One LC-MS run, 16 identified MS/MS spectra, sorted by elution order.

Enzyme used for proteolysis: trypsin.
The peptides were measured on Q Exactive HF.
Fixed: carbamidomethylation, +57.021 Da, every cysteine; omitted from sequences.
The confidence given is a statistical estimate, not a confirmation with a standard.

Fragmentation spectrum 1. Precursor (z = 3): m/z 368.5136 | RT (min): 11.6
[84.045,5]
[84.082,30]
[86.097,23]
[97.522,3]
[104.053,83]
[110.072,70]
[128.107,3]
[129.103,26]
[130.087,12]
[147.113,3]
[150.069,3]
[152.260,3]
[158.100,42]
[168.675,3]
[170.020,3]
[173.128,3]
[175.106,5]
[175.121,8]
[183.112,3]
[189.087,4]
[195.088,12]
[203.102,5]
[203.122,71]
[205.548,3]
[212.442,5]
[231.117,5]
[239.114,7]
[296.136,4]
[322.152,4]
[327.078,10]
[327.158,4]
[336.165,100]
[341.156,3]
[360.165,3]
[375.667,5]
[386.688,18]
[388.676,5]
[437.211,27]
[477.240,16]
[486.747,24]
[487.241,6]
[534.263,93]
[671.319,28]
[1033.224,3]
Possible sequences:
* MVTTHGGGTSR, probability 0.99
Peaks accounted for: 336.165 -> y7^2+, 534.263 -> y6, 104.053 -> imm. M, 203.122 -> a2, 110.072 -> imm. H, 671.319 -> y7, 437.211 -> y9^2+, 486.747 -> y10^2+, 386.688 -> y8^2+, 477.240 -> y5, 195.088 -> int HG, 175.121 -> y1, 239.114 -> int TH, 231.117 -> b2, 203.102 -> int TT, 175.106 -> int TT-CO, 296.136 -> int THG, 189.087 -> int TS, 327.158 -> y7-H2O^2+

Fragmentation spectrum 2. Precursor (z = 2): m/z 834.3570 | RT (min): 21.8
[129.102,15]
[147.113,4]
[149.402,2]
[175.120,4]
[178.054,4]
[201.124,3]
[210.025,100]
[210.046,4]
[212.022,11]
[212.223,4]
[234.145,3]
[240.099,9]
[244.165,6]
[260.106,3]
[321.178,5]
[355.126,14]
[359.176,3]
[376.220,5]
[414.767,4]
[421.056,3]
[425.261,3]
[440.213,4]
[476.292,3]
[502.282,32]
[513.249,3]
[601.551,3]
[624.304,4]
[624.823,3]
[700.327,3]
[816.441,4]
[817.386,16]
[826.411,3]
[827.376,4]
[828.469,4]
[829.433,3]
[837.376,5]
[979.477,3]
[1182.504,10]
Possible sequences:
* EQDITEDHTYDSSK, probability 0.90
Peaks accounted for: 129.102 -> y1-H2O, 355.126 -> b3-H2O, 1182.504 -> y10, 240.099 -> b2-H2O, 321.178 -> y3, 837.376 -> y7, 147.113 -> y1, 700.327 -> y6, 234.145 -> y2

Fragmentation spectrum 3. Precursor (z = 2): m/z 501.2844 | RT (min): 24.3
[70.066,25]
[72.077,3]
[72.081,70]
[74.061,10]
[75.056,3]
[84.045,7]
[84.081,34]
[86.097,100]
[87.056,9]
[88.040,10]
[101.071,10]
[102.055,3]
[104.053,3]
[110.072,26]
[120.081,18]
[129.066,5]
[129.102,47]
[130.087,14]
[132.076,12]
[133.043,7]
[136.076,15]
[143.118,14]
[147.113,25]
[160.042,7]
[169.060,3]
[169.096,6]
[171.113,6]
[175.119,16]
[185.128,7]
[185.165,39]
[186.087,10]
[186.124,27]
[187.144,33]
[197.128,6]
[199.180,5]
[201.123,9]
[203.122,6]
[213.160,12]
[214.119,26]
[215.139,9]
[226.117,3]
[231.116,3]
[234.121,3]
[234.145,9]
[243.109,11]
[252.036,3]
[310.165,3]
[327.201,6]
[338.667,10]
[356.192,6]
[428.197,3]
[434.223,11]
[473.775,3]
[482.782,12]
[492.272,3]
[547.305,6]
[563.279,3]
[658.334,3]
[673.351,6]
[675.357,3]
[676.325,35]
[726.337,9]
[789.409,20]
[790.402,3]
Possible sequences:
* VLNQIAESK, probability 0.99
Peaks accounted for: 86.097 -> imm. L/I, 72.081 -> imm. V, 129.102 -> y1-H2O, 185.165 -> a2, 84.081 -> imm. K-NH3, 147.113 -> y1, 789.409 -> y7, 130.087 -> y1-NH3, 213.160 -> b2, 434.223 -> y4, 101.071 -> imm. Q, 87.056 -> imm. N, 234.145 -> y2, 84.045 -> imm. E-H2O, 356.192 -> int LNQ, 327.201 -> b3, 547.305 -> y5, 658.334 -> y6-NH3, 492.272 -> precursor-H2O^2+, 675.357 -> y6, 102.055 -> imm. E

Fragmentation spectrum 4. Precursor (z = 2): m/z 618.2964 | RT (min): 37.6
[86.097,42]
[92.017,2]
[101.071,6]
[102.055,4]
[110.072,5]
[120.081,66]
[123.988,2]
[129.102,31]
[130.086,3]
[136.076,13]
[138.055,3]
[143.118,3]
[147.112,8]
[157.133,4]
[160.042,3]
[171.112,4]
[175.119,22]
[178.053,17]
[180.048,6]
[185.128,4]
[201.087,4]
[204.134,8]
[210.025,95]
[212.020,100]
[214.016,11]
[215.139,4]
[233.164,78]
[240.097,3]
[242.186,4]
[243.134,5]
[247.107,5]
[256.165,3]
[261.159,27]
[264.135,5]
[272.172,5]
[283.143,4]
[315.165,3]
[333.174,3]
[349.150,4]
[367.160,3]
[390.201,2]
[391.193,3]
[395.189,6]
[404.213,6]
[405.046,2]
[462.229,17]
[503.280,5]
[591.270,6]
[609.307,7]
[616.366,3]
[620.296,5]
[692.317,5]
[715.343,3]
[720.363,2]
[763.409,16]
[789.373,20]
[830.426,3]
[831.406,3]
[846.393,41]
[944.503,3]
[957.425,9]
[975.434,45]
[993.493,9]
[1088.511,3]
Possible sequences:
* FLEGPTEATDR, probability 0.99
Peaks accounted for: 233.164 -> a2, 120.081 -> imm. F, 975.434 -> y9, 86.097 -> imm. L/I, 846.393 -> y8, 261.159 -> b2, 175.119 -> y1, 789.373 -> y7, 462.229 -> y4, 957.425 -> y9-H2O, 591.270 -> y5, 395.189 -> y7^2+, 243.134 -> int LE, 692.317 -> y6, 215.139 -> int LE-CO, 201.087 -> int EA, 102.055 -> imm. E, 391.193 -> y3, 1088.511 -> y10, 390.201 -> b3

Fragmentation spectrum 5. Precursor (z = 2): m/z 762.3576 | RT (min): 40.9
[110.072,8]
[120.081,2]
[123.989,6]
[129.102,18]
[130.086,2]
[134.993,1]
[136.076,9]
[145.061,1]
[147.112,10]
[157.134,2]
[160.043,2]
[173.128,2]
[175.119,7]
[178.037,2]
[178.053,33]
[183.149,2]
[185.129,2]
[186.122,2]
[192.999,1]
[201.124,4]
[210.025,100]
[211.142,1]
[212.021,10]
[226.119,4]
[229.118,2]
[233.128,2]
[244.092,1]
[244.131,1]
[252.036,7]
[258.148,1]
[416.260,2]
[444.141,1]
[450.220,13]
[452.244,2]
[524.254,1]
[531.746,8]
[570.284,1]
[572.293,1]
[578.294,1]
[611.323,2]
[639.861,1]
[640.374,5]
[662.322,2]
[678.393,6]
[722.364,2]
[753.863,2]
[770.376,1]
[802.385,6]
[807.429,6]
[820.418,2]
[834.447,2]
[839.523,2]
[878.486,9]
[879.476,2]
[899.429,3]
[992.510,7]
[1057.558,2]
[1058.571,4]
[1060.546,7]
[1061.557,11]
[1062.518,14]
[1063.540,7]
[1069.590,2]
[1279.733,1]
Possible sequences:
* SGSNDANAEYVGALR, probability 0.90
Peaks accounted for: 136.076 -> imm. Y, 878.486 -> y8, 992.510 -> y9, 175.119 -> y1, 1063.540 -> y10, 807.429 -> y7, 678.393 -> y6, 416.260 -> y4, 444.141 -> b5-NH3, 145.061 -> b2

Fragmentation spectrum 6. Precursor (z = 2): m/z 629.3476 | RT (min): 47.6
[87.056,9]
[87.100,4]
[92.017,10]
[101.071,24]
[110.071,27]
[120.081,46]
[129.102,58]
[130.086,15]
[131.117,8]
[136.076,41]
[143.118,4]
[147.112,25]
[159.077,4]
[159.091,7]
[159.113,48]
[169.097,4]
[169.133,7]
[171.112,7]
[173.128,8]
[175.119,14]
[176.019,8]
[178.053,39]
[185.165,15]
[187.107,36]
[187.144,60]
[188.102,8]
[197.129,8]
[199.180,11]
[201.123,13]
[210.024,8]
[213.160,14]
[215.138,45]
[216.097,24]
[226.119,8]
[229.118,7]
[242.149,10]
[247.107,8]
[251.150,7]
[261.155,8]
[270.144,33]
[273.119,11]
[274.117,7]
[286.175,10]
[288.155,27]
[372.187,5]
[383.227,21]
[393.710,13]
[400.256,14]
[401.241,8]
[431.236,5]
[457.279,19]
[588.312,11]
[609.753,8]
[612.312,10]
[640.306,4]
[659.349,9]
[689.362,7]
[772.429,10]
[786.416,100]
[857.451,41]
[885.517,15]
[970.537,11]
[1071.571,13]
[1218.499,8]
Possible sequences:
* SVTLAPTMGPGVK, probability 0.99
Peaks accounted for: 786.416 -> y8, 187.144 -> int TL-CO, 129.102 -> y1-H2O, 159.113 -> a2, 215.138 -> int TL, 857.451 -> y9, 187.107 -> b2, 270.144 -> b3-H2O, 288.155 -> b3, 147.112 -> y1, 383.227 -> b4-H2O, 457.279 -> y5, 130.086 -> y1-NH3, 400.256 -> y4, 201.123 -> int VT, 393.710 -> y8^2+, 588.312 -> y6, 970.537 -> y10, 286.175 -> y3-NH3, 173.128 -> int VT-CO, 197.129 -> int TL-H2O, 401.241 -> b4, 689.362 -> y7, 169.097 -> b2-H2O

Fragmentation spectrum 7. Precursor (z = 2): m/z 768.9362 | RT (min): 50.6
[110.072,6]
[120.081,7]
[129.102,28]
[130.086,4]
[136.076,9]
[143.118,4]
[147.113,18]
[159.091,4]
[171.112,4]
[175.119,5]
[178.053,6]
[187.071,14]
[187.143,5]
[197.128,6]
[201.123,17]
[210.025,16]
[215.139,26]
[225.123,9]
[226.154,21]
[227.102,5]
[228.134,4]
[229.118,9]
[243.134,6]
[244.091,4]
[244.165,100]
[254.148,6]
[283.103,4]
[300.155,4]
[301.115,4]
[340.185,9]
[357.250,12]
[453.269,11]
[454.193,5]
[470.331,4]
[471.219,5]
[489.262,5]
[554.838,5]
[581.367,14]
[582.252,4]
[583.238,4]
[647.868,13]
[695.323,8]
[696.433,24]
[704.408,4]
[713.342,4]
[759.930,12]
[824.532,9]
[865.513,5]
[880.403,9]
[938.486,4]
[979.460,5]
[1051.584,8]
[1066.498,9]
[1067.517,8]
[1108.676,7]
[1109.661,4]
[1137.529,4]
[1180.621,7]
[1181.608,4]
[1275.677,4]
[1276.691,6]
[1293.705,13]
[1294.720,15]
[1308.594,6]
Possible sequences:
* ELGEGNLKPEILPK, probability 0.99
Peaks accounted for: 244.165 -> y2, 129.102 -> y1-H2O, 215.139 -> a2, 696.433 -> y6, 226.154 -> y2-H2O, 147.113 -> y1, 1294.720 -> y12, 581.367 -> y5-H2O, 187.071 -> int GE, 1293.705 -> b12, 647.868 -> y12^2+, 357.250 -> y3, 759.930 -> precursor-H2O^2+, 453.269 -> int PEIL, 225.123 -> b2-H2O, 824.532 -> y7, 340.185 -> int PEI, 1067.517 -> b10, 695.323 -> b7-H2O, 1180.621 -> b11, 1108.676 -> y10, 243.134 -> b2, 1276.691 -> b12-NH3, 227.102 -> int PE, 554.838 -> y10^2+, 713.342 -> b7, 283.103 -> int EGN-H2O, 704.408 -> y13^2+, 171.112 -> int LG, 244.091 -> int GEG, 583.238 -> b6-NH3, 143.118 -> int LG-CO, 582.252 -> b6-H2O, 130.086 -> y1-NH3, 228.134 -> int NL, 300.155 -> b3, 301.115 -> int EGN, 470.331 -> y4, 1275.677 -> b12-H2O, 938.486 -> b9

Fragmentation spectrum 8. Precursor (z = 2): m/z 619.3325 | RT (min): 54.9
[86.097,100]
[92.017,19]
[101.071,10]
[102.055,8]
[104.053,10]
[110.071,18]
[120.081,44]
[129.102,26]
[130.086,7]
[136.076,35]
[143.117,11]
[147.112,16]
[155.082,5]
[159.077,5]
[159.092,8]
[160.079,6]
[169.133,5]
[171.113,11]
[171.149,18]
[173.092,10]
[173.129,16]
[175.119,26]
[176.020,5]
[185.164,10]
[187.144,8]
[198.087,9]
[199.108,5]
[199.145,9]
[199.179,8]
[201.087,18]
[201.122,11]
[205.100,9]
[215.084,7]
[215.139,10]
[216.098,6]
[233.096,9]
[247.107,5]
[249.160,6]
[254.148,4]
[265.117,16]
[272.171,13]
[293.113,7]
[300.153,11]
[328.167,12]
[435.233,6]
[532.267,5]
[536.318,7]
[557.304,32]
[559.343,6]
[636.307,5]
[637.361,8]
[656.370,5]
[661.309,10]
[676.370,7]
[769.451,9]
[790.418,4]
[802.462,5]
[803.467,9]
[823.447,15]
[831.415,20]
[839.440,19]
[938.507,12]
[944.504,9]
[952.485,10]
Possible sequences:
* EAVVYQIYPR, probability 0.99
Peaks accounted for: 86.097 -> imm. L/I, 136.076 -> imm. Y, 175.119 -> y1, 839.440 -> y6, 201.087 -> b2, 272.171 -> y2, 938.507 -> y7, 300.153 -> b3, 173.092 -> a2, 101.071 -> imm. Q, 102.055 -> a1, 676.370 -> y5, 435.233 -> y3

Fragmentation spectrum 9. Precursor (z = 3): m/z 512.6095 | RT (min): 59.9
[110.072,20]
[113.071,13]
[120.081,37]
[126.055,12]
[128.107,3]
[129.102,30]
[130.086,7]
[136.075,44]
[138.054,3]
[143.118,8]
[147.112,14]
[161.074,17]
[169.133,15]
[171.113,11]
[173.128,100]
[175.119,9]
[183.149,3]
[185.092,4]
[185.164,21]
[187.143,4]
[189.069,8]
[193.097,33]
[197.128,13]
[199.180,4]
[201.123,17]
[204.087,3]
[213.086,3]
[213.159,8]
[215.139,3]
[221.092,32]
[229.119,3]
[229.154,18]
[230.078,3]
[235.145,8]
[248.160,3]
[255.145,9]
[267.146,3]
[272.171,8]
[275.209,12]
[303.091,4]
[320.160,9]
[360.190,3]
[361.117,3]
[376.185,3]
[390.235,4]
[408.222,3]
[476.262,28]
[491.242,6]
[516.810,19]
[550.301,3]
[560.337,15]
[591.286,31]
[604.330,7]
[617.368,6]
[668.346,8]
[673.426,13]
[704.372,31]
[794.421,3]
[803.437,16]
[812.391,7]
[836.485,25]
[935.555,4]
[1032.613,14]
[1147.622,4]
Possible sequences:
* SLGMDPVYLGIDKK, probability 0.99
Peaks accounted for: 173.128 -> a2, 136.075 -> imm. Y, 129.102 -> y1-H2O, 836.485 -> y7, 516.810 -> y9^2+, 201.123 -> b2, 560.337 -> y5, 1032.613 -> y9, 147.112 -> y1, 673.426 -> y6, 275.209 -> y2, 668.346 -> y12^2+, 130.086 -> y1-NH3, 935.555 -> y8, 390.235 -> y3, 1147.622 -> y10, 360.190 -> int PVY

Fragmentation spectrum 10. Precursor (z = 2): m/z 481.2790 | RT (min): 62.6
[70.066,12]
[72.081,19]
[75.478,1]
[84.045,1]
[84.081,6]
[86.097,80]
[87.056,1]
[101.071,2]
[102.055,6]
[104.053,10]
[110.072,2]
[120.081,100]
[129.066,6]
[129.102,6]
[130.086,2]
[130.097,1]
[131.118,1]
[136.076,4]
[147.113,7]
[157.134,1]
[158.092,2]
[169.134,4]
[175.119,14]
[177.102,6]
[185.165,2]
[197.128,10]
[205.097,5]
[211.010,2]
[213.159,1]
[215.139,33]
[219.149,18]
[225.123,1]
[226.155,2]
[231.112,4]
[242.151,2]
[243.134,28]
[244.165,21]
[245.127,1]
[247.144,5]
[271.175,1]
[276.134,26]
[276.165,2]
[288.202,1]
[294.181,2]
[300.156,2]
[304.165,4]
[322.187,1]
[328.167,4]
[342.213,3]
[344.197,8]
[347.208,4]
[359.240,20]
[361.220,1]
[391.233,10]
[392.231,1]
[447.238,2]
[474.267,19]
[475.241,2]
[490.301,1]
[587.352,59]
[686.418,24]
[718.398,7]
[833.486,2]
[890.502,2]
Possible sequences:
* AGFVLDAIR, probability 0.99
Peaks accounted for: 120.081 -> imm. F, 86.097 -> imm. L/I, 587.352 -> y5, 276.134 -> b3, 686.418 -> y6, 359.240 -> y3, 72.081 -> imm. V, 474.267 -> y4, 219.149 -> int FV-CO, 175.119 -> y1, 129.066 -> b2, 177.102 -> int GF-CO, 205.097 -> int GF, 247.144 -> int FV, 304.165 -> int GFV, 342.213 -> y3-NH3, 101.071 -> a2, 185.165 -> int VL-CO, 294.181 -> y5^2+, 300.156 -> int LDA, 833.486 -> y7, 158.092 -> y1-NH3, 890.502 -> y8, 288.202 -> y2, 213.159 -> int VL, 271.175 -> y2-NH3

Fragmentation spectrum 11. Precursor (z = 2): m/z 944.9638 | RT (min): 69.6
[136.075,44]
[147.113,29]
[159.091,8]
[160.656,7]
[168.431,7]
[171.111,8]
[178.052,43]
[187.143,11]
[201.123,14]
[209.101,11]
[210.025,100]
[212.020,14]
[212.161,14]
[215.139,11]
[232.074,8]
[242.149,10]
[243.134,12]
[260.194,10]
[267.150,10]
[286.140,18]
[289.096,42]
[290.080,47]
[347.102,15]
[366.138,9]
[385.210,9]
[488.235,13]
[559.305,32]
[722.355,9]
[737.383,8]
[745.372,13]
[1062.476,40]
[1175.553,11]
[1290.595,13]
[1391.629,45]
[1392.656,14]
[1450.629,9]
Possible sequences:
* VGVEITDLGMEGEPESVK, probability 0.90
Peaks accounted for: 1391.629 -> y13, 1062.476 -> y10, 559.305 -> y5, 147.113 -> y1, 286.140 -> int GVE, 1290.595 -> y12, 745.372 -> y7, 1175.553 -> y11, 385.210 -> b4

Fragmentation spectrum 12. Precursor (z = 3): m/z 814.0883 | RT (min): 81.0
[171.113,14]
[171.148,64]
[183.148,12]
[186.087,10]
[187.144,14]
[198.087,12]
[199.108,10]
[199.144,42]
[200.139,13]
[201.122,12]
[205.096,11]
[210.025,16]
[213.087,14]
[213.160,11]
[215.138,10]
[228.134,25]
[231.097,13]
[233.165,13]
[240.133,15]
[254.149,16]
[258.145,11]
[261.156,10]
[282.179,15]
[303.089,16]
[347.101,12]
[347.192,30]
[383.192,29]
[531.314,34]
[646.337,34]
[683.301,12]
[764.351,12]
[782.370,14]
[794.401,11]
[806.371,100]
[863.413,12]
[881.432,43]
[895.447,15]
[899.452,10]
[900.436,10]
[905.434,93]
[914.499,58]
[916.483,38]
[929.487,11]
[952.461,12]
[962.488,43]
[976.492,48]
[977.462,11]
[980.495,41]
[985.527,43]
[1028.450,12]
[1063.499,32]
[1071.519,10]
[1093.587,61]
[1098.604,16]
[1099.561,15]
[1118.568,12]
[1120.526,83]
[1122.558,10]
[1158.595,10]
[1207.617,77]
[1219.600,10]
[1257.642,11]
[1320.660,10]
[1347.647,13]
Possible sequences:
* VVTVEEHSVIGGLGSAVCDALAEK, probability 0.99
Peaks accounted for: 806.371 -> y7, 905.434 -> y8, 1120.526 -> y11, 1207.617 -> b12, 171.148 -> a2, 1093.587 -> b10, 976.492 -> y9, 881.432 -> b8, 962.488 -> b9-H2O, 199.144 -> b2, 980.495 -> b9, 646.337 -> y6, 531.314 -> y5, 1063.499 -> y10, 347.192 -> y3, 228.134 -> int IGG, 282.179 -> b3-H2O, 171.113 -> int IG, 1347.647 -> y14, 863.413 -> b8-H2O, 201.122 -> int VT, 347.101 -> int CDA, 794.401 -> b7, 213.160 -> int VI, 258.145 -> y2-H2O

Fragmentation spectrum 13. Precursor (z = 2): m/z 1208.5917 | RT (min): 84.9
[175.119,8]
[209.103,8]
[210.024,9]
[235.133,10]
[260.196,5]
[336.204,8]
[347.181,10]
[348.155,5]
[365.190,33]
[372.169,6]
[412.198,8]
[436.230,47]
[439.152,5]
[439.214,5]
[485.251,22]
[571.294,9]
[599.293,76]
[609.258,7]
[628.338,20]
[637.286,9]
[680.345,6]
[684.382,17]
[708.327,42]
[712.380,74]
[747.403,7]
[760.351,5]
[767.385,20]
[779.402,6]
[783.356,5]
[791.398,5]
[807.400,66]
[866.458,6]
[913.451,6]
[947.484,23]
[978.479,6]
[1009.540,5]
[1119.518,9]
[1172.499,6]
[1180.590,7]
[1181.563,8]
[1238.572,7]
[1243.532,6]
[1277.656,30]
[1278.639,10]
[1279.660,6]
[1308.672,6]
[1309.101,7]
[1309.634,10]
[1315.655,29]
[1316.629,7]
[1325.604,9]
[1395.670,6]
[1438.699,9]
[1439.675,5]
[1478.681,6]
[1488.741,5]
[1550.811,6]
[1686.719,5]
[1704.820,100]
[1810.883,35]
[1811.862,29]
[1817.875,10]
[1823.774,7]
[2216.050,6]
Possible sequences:
* NLHAYIPEYPVGDAEDVAAMIK, probability 0.90
Peaks accounted for: 1704.820 -> y16, 599.293 -> b5, 712.380 -> b6, 436.230 -> b4, 365.190 -> b3, 1315.655 -> y13, 947.484 -> y9, 485.251 -> int LHAY, 684.382 -> a6, 1817.875 -> y17, 347.181 -> b3-H2O, 571.294 -> a5, 1119.518 -> y11, 1181.563 -> b10-NH3, 209.103 -> int HA, 1180.590 -> b10-H2O, 747.403 -> y7, 372.169 -> int HAY, 1279.660 -> b11-H2O, 260.196 -> y2

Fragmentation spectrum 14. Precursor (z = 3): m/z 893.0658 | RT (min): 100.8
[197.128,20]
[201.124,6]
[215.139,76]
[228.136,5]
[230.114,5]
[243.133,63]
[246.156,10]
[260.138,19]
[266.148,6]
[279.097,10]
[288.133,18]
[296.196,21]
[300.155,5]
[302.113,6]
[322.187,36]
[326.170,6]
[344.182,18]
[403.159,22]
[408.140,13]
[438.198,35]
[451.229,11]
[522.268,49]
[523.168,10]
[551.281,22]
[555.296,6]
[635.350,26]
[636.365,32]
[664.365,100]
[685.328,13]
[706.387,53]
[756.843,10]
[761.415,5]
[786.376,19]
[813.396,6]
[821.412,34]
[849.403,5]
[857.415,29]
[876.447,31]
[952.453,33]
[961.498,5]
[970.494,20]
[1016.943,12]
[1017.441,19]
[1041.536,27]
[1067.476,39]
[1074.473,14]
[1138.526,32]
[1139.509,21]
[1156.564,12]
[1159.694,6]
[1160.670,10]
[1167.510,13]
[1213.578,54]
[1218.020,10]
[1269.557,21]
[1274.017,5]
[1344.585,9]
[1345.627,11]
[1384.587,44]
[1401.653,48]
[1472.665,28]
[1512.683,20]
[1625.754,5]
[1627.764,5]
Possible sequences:
* IETWDYEDLKDMVDMDAVDAFR, probability 0.90
Peaks accounted for: 215.139 -> a2, 243.133 -> b2, 1384.587 -> y12, 322.187 -> y2, 1138.526 -> y10, 403.159 -> int TWD, 1269.557 -> y11, 1512.683 -> y13, 1017.441 -> y17^2+ iso1, 344.182 -> b3, 1074.473 -> y18^2+, 1167.510 -> y19^2+, 408.140 -> int DYE, 1016.943 -> y17^2+, 1218.020 -> y20^2+, 523.168 -> int DYED, 756.843 -> y13^2+, 326.170 -> b3-H2O, 813.396 -> y14^2+, 1625.754 -> y14
Another precursor seems to contribute: LTVAGMGDALATYFEAR [z=2] - 246.156 -> y2, 522.268 -> y4, 685.328 -> y5, 786.376 -> y6, 857.415 -> y7, 970.494 -> y8, 1041.536 -> y9, 1156.564 -> y10, 1213.578 -> y11, 1401.653 -> y13

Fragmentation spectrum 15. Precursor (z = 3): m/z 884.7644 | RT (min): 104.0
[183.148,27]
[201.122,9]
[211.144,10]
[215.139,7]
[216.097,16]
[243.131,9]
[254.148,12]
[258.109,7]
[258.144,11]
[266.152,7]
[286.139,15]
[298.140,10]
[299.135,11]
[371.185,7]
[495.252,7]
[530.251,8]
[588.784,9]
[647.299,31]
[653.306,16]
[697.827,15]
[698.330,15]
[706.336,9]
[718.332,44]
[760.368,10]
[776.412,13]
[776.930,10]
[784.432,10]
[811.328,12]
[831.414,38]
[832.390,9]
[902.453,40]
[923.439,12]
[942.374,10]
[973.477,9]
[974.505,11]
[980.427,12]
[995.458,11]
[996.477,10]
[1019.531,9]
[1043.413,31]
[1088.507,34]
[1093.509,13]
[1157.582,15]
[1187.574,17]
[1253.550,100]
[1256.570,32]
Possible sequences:
* VFGGNDAVYGLTEAAVDAAIAANGEEK, probability 0.90
Peaks accounted for: 718.332 -> y7, 902.453 -> y9, 831.414 -> y8, 1088.507 -> y11, 647.299 -> y6, 1187.574 -> y12, 286.139 -> int DAV, 1093.509 -> b11, 980.427 -> b10, 923.439 -> b9, 258.144 -> y2-H2O, 996.477 -> y20^2+, 760.368 -> b8, 973.477 -> y10, 258.109 -> int DAA

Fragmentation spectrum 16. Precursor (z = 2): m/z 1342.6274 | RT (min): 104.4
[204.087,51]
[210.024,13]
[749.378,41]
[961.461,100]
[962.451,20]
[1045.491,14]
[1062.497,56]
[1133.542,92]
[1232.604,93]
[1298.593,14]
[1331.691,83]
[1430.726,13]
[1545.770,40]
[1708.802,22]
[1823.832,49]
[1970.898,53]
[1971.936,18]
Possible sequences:
* IQNDGWFDYDVVVATPDMMGVVGR, probability 0.90
Peaks accounted for: 961.461 -> y9, 1232.604 -> y12, 1133.542 -> y11, 1331.691 -> y13, 1062.497 -> y10, 1970.898 -> y18, 1823.832 -> y17, 749.378 -> y7, 1545.770 -> y15, 1708.802 -> y16, 1045.491 -> y10-NH3, 1430.726 -> y14